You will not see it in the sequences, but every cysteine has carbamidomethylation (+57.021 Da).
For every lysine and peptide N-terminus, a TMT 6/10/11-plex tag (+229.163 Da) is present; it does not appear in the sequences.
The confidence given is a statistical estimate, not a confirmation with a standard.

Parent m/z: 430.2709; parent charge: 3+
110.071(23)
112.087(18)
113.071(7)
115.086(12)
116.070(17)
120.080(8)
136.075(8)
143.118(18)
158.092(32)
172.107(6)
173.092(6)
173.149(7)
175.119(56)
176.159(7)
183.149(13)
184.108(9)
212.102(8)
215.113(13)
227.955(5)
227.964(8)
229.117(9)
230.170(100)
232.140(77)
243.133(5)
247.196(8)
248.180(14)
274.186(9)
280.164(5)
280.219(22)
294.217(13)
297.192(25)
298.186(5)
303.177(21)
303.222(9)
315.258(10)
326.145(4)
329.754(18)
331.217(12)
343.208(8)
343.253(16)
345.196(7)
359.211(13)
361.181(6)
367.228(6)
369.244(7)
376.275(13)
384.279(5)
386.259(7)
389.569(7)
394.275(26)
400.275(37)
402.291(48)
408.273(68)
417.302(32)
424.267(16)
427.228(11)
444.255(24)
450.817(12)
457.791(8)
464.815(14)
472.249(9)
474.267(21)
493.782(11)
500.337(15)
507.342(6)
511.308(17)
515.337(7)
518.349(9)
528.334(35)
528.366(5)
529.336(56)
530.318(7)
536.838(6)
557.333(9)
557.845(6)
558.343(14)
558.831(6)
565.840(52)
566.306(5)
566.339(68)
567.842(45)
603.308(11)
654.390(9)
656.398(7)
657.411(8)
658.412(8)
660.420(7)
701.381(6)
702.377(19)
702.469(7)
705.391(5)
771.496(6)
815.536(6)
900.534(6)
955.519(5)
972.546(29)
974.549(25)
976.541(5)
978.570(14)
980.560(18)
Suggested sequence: KVEIEGR
Confidence in the match: almost certain
Alternative assignments: none
Mods: only the fixed ones
Formula: C51[13C]8H103N13[15N]2O16
Calculated mass: 1287.7916 Da
Error: -0.6 ppm
Bond coverage: 6 of 6
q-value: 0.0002
Annotated peaks: immonium R-17 112.087, y1-17 158.092, y1 175.119, y2-17 215.113, whole tag 230.170, y2 232.140, b1^2+ 294.217, y3 361.181, b3^2+ 408.273, parent-18^3+ 424.267, b4^2+ 464.815, y4 474.267, b5^2+ 529.336, b6^2+ 557.845, y5 603.308, y6 702.377, b3 815.536

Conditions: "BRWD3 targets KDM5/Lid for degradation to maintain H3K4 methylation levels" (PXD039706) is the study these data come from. The sample originates from Drosophila melanogaster. Sample conditions: material: embryos; time: 18-24 h after egg laying; extract: anti-HA immunoprecipitation; mixed conditions: BRWD3-HA IP and Oregon-R control IP, 3 replicates each. Enzyme used for proteolysis: trypsin. Setup: Orbitrap Fusion, HCD.